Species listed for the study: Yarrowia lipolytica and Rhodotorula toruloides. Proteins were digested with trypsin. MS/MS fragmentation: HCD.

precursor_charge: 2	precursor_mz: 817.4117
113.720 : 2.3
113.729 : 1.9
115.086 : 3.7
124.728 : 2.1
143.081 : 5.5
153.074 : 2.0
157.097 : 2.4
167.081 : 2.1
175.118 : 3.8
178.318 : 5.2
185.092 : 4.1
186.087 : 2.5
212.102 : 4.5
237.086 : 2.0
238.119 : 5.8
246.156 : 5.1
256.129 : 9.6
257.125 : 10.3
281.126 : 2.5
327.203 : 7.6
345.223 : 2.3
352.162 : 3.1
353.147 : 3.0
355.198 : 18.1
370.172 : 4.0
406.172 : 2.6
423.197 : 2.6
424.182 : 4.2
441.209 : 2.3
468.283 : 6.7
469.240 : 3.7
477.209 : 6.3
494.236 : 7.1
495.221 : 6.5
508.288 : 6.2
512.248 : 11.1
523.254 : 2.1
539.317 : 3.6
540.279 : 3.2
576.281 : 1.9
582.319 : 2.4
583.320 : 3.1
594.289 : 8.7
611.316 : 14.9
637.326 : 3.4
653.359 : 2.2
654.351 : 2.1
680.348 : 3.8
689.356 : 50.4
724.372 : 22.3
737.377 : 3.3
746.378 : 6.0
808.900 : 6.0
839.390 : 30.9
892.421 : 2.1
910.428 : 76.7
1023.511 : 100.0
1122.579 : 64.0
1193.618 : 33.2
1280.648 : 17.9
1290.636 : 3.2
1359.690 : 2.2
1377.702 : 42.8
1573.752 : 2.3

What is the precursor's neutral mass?
The value is 1632.809 Da, the product of (m/z − 1.00728) and 2.

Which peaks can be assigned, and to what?
175.12	y_1 +R
246.16	y_2 +A
345.22	y_3 +V
508.29	y_4 +Y
637.33	y_5 +E
839.39	y_7 +DS
910.43	y_8 +A
1023.51	y_9 +I
1122.58	y_10 +V
1193.62	y_11 +A
1280.65	y_12 +S
1377.70	y_13 +P
689.36	y_13(2+)
746.38	y_14(2+) +N
143.08	b_2 +AA
257.13	b_3 +N
441.21	b_5 +PS
512.25	b_6 +A
611.32	b_7 +V
892.42	y_8-18
1359.69	y_13-18
680.35	y_13-18(2+)
737.38	y_14-18(2+)
423.20	b_5-18
424.18	b_5-17
494.24	b_6-18
495.22	b_6-17
594.29	b_7-17
115.09	a_2
583.32	a_7
808.90	prec-17(2+)
157.10	int PS-28
167.08	int PS-18
185.09	int PS
186.09	int AN
212.10	int NP
238.12	int PSA-18
256.13	int PSA
355.20	int PSAV
370.17	int ANPS
468.28	int PSAVI
539.32	int PSAVIA

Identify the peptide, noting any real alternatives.
1. AANPSAVIADSEYVAR [0.99]

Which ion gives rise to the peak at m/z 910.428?
The annotation at m/z 910.428 is y_8, which stands for the last 8 residues (ADSEYVAR), charge 1+.

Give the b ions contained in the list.
b2, b3, b5, b6 and b7.

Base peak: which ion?
m/z 1023.511 is identified as y_9, representing the last 9 residues (IADSEYVAR), charge 1+.

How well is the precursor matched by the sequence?
The calculated value is m/z 817.4127, and the resulting error is -1.2 ppm.